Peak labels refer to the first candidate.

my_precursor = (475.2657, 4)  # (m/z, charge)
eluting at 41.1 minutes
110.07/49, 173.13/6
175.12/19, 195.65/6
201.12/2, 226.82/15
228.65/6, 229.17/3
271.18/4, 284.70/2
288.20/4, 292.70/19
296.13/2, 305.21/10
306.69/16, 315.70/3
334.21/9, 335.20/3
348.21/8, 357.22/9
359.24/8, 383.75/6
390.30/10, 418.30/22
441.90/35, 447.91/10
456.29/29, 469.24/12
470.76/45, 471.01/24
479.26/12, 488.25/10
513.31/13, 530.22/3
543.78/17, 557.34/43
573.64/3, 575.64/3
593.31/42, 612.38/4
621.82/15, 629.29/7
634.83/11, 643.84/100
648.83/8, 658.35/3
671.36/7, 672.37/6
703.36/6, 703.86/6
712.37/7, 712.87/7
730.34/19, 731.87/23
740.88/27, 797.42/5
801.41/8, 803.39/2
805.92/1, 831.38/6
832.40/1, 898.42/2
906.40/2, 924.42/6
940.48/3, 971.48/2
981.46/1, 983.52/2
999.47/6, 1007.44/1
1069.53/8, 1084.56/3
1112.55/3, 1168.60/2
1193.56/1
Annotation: y1 at 175.12, y2 at 288.20, y3 at 359.24, y4 at 456.29, y4++ at 228.65, y5 at 557.34, y6 at 672.37, y7 at 801.41, y8++ at 479.26, y9++ at 543.78, y10++ at 593.31, y11++ at 643.84, y12++ at 712.37, y13++ at 740.88, b1 at 418.30, b3 at 612.38, b3++ at 306.69, b4++ at 357.22, b9++ at 671.36, b9+++ at 447.91, b12++ at 805.92, y2-NH3 at 271.18, y8-NH3 at 940.48, y9-NH3 at 1069.53, y10-NH3 at 1168.60, y11-H2O++ at 634.83, y12-H2O++ at 703.36, y13-H2O++ at 731.87, b4-H2O++ at 348.21, b10-H2O++ at 712.87, a1 at 390.30, parent-H2O++++ at 470.76, parent-NH3++++ at 471.01, int TV-CO at 173.13, int TV at 201.12, int GHT at 296.13, int ERED at 530.22, H immonium at 110.07, cleaved tag at 305.21, y12-H2O++ isotope at 703.86
Top hit: [TMTpro]-IGHTVEREDTPAIR
Estimated probability: 99%
Modifications: a TMTpro tag on the N-terminus
Calculated mass: 1897.0342 Da
Mass error: -0.3 ppm
Intensity explained: 72%
Backbone bonds with an ion: 13 of 13
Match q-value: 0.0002

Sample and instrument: The peptides result from digestion with trypsin. These spectra were measured on Orbitrap Fusion Lumos.